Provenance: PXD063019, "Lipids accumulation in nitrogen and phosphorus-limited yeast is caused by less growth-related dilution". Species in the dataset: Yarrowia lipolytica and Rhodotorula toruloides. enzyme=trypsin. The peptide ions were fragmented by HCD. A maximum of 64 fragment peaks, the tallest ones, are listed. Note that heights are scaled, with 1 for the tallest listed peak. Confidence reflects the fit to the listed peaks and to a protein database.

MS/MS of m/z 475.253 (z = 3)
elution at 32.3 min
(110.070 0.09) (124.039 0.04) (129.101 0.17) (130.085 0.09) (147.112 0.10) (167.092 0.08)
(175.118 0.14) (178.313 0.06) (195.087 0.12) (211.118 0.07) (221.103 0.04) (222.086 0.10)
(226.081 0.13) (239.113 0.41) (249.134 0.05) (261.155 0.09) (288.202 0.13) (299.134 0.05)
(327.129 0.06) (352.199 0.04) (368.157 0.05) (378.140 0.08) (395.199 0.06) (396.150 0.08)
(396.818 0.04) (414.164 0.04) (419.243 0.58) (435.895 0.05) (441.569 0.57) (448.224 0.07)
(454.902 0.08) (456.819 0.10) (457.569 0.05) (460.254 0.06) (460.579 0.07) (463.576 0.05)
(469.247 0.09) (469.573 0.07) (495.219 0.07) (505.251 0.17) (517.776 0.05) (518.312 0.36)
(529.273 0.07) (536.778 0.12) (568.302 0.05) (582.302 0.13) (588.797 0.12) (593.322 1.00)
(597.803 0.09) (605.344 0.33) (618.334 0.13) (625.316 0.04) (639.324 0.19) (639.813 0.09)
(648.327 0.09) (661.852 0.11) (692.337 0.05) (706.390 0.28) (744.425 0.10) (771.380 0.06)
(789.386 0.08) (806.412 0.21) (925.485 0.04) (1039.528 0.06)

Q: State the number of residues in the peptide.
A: The peptide has 11 residues.

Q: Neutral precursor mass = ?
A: 1422.737 Da, the result of (m/z minus 1.00728) times 3.

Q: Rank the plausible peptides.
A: THLH[Oxidation]IPYRENK
Conf.: strong, 90%
Competing matches: none in contention

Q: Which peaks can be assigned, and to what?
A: y1+ (147.11), y2+ (261.16), y6+ (806.41), y7++ (460.25), y8++ (536.78), y9++ (593.32), y10++ (661.85), y10+++ (441.57), b2+ (239.11), b3+ (352.20), b4+ (505.25), b5+ (618.33), b8++ (517.78), b9++ (582.30), b10++ (639.32), y1-H2O+ (129.10), y1-NH3+ (130.09), y4-NH3+ (529.27), y5-NH3+ (692.34), y6-NH3+ (789.39), y6-NH3++ (395.20), b2-H2O+ (221.10), a2+ (211.12), parent-H2O+++ (469.25), parent-NH3+++ (469.57), imm. H (110.07)